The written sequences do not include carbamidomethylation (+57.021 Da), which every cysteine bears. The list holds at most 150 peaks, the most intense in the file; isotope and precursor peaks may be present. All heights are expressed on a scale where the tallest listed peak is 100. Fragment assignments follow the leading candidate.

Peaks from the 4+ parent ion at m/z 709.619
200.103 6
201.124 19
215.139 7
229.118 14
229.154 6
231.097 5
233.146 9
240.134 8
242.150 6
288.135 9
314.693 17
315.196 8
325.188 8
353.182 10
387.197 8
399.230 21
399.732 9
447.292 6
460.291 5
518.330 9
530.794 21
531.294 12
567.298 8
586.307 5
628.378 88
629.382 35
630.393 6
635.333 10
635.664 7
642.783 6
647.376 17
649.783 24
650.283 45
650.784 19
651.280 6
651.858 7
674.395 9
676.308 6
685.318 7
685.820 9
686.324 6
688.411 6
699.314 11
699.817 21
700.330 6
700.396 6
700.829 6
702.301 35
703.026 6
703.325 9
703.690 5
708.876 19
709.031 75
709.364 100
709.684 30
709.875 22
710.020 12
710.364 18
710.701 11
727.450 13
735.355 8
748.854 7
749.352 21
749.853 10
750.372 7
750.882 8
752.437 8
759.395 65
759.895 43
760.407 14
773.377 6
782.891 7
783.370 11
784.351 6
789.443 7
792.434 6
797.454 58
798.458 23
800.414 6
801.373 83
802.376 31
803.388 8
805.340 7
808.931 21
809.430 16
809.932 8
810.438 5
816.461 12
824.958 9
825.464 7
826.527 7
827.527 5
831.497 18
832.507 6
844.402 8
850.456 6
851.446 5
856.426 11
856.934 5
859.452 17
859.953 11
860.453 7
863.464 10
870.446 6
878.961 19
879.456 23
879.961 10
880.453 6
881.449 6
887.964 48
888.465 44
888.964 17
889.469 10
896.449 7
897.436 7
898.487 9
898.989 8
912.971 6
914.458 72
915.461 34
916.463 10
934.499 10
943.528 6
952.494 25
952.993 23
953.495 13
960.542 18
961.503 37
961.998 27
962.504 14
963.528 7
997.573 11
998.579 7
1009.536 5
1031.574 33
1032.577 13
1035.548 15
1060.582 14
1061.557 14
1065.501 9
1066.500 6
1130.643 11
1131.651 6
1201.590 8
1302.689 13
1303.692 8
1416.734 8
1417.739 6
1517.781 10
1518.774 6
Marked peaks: int TV = 201.124, b2-NH3 = 240.134, y4 = 447.292, y5 = 518.330, y6 = 647.376, b7 = 702.301, y15-NH3++ = 750.882, y15++ = 759.395, y15++ iso1 = 759.895, a8 = 773.377, b8-H2O = 783.370, b8-NH3 = 784.351, y16-NH3++ = 800.414, b8 = 801.373, b8 iso1 = 802.376, y16++ = 808.931, y16++ iso1 = 809.430, y16++ iso2 = 809.932, y16++ iso3 = 810.438, y8 = 831.497, y8 iso1 = 832.507, b17-H2O++ = 844.402, y17-H2O++ = 850.456, y17++ = 859.452, y17++ iso1 = 859.953, y17++ iso2 = 860.453, y18-H2O++ = 878.961, y18-NH3++ = 879.456, y18-NH3++ iso1 = 879.961, y18++ = 887.964, y18++ iso1 = 888.465, y18++ iso2 = 888.964, y18++ iso3 = 889.469, b9-H2O = 896.449, b9-NH3 = 897.436, b9 = 914.458, b9 iso1 = 915.461, b9 iso2 = 916.463, y19-H2O++ = 952.494, y19-H2O++ iso1 = 952.993, y19-H2O++ iso2 = 953.495, y9 = 960.542, y19++ = 961.503, y19++ iso1 = 961.998, y19++ iso2 = 962.504, y20-NH3++ = 1009.536, y10 = 1031.574, y10 iso1 = 1032.577, y11 = 1130.643, y11 iso1 = 1131.651, b12-H2O = 1201.590, y13 = 1302.689, y13 iso1 = 1303.692, y14 = 1416.734, y14 iso1 = 1417.739, y15 = 1517.781, y15 iso1 = 1518.774
Suggested sequence: KQTGGDDVLFGTVTNGDVAEAIEAATKK
Conf.: almost certain
Mods: none; Chemical formula: C121H199N33O45; Theoretical neutral mass: 2834.4298 Da; Intensity explained: 46%; Backbone bonds with an ion: 16 of 27; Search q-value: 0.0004; Measured neutral mass: 2834.447 Da; Order not fixed by the main ion series: K1-D7, G16-D17, A21-I22, A25-K28

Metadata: The peptides come from proteins digested with trypsin. Precursors were fragmented using HCD; instrument: Q Exactive.